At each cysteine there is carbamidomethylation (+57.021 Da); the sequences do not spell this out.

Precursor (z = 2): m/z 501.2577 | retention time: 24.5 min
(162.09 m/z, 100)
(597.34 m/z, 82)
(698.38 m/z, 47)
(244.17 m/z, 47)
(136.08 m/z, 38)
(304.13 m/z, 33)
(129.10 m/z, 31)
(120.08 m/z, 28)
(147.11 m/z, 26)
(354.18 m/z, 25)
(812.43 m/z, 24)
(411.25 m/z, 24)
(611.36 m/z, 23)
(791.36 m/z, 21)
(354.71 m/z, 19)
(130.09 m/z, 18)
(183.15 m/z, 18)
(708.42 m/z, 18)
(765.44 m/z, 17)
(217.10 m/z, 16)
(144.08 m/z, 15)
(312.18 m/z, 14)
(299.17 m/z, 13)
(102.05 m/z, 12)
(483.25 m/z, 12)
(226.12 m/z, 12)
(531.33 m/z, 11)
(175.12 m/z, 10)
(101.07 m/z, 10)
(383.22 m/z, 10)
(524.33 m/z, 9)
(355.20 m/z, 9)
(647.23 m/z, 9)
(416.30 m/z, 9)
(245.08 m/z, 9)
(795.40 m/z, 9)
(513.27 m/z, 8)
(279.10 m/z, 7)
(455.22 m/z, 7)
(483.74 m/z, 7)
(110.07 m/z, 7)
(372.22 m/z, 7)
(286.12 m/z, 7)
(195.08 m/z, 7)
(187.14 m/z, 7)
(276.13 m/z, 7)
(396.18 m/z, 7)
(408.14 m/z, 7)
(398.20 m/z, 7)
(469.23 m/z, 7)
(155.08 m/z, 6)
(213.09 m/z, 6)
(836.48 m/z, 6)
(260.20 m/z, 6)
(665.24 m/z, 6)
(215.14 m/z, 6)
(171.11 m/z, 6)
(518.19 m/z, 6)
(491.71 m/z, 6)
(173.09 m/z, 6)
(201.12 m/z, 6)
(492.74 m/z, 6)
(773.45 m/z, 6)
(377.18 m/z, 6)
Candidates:
  (ac)-FNTPQQPK (confidence 0.99)
PTMs: acetylation on the N-terminus
Chemical formula: C45H68N12O14
Theoretical neutral mass: 1000.4978 Da
Precursor error: +3.0 ppm
Matched intensity: 57%
Measured neutral mass: 1000.501 Da
Stretches of unproven order: P4-Q5
Marked peaks:
(162.09 m/z, 100) "a1"
(597.34 m/z, 82) "y5"
(698.38 m/z, 47) "y6"
(244.17 m/z, 47) "y2"
(136.08 m/z, 38) "unassigned"
(304.13 m/z, 33) "b2"
(129.10 m/z, 31) "y1-18"
(120.08 m/z, 28) "imm(F)"
(147.11 m/z, 26) "y1"
(354.18 m/z, 25) "internal PQQ"
(812.43 m/z, 24) "y7"
(411.25 m/z, 24) "unassigned"
(611.36 m/z, 23) "unassigned"
(791.36 m/z, 21) "unassigned"
(354.71 m/z, 19) "unassigned"
(130.09 m/z, 18) "y1-17"
(183.15 m/z, 18) "unassigned"
(708.42 m/z, 18) "unassigned"
(765.44 m/z, 17) "unassigned"
(217.10 m/z, 16) "unassigned"
(144.08 m/z, 15) "unassigned"
(312.18 m/z, 14) "unassigned"
(299.17 m/z, 13) "y5(2+)"
(102.05 m/z, 12) "unassigned"
(483.25 m/z, 12) "y4-17"
(226.12 m/z, 12) "internal PQ"
(531.33 m/z, 11) "unassigned"
(175.12 m/z, 10) "unassigned"
(101.07 m/z, 10) "imm(Q)"
(383.22 m/z, 10) "unassigned"
(524.33 m/z, 9) "unassigned"
(355.20 m/z, 9) "y3-17"
(647.23 m/z, 9) "unassigned"
(416.30 m/z, 9) "unassigned"
(245.08 m/z, 9) "unassigned"
(795.40 m/z, 9) "y7-17"
(513.27 m/z, 8) "unassigned"
(279.10 m/z, 7) "unassigned"
(455.22 m/z, 7) "internal TPQQ"
(483.74 m/z, 7) "unassigned"
(110.07 m/z, 7) "unassigned"
(372.22 m/z, 7) "y3"
(286.12 m/z, 7) "b2-18"
(195.08 m/z, 7) "unassigned"
(187.14 m/z, 7) "unassigned"
(276.13 m/z, 7) "a2"
(396.18 m/z, 7) "unassigned"
(408.14 m/z, 7) "unassigned"
(398.20 m/z, 7) "y7-17(2+)"
(469.23 m/z, 7) "unassigned"
(155.08 m/z, 6) "unassigned"
(213.09 m/z, 6) "unassigned"
(836.48 m/z, 6) "unassigned"
(260.20 m/z, 6) "unassigned"
(665.24 m/z, 6) "unassigned"
(215.14 m/z, 6) "unassigned"
(171.11 m/z, 6) "unassigned"
(518.19 m/z, 6) "unassigned"
(491.71 m/z, 6) "unassigned"
(173.09 m/z, 6) "unassigned"
(201.12 m/z, 6) "unassigned"
(492.74 m/z, 6) "prec-17(2+)"
(773.45 m/z, 6) "unassigned"
(377.18 m/z, 6) "a3"

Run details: Organism of origin: Homo sapiens. Cleaved with trypsin. The fragments were produced by HCD.